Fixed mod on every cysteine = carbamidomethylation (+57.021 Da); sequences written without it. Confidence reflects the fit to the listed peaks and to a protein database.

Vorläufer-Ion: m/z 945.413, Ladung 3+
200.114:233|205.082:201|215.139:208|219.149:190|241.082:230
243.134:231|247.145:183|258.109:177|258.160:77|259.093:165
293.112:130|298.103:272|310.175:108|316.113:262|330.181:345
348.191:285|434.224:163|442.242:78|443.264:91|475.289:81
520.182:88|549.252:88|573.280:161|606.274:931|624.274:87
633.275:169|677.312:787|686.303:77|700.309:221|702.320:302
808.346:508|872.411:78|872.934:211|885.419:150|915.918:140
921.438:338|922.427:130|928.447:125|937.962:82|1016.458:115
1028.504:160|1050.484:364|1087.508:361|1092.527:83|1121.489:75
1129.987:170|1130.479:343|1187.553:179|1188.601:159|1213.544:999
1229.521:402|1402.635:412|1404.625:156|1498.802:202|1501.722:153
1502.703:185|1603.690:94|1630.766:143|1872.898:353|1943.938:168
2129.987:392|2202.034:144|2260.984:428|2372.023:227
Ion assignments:
a2: 258.160
y4: 434.224
y5: 549.252
y6: 606.274
y7: 677.312
b6: 700.309
y8: 808.346
y16-H2O++: 885.419
y9: 921.438
y10: 1050.484
y11: 1213.544
b11-H2O: 1229.521
b14-H2O: 1603.690
Plausible peptides:
1. WVQDNGMTDTVCTLYELMAGDDTAK | fairly high, 90%
Modified residues: only the fixed ones | Elemental formula: C119H184N30O44S3 | Share of listed intensity explained: 34% | Bond coverage: 9 of 24 | Species: Nematostella vectensis | Precursor neutral mass: 2833.217 Da

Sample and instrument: Sample species: Nematostella vectensis. Protease: trypsin. Spectra were acquired on Q Exactive. Fragments with a clear isotope pattern were recalculated as singly charged ions.